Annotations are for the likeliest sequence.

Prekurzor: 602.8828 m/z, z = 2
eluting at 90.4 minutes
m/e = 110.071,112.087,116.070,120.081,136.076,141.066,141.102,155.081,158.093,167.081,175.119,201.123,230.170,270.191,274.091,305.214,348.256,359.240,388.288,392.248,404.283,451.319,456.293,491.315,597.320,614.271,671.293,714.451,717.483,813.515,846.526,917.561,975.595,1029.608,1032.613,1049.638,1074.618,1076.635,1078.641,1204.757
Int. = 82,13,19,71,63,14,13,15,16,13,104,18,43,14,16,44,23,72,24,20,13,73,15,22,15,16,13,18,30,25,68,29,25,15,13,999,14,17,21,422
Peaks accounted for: 175.119 y1 +R | 359.240 y3 +AI | 714.451 y6 +LLE | 813.515 y7 +V | 392.248 b1 +(tmtpro)-S | 491.315 b2 +V | 717.483 b4 +LL | 846.526 b5 +E | 917.561 b6 +A | 158.093 y1-NH3 | 270.191 y2-H2O | 1204.757 prec | 112.087 R-NH3 immonium | 305.214 intact tag
Possible sequences:
#1 (tmtpro)-SVLLEAIR, 0.99
PTMs: a TMTpro tag on the N-terminus
Calculated monoisotopic mass: 1203.7512 Da
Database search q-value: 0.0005
Residues whose order the peaks leave open: none

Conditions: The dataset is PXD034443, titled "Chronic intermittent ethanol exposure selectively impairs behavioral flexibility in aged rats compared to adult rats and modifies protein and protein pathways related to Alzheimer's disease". The sample was sourced from Rattus norvegicus. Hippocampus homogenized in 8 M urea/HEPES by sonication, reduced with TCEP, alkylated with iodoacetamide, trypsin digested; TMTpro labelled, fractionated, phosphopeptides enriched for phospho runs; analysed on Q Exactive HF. Conditions of this sample: material: hippocampus; time: young adult (8 weeks old at start); extract: phosphopeptide enrichment; tmt mix: ethanol gavage and water gavage rats; fraction: 3. enzyme=trypsin. Spectra from Q Exactive HF.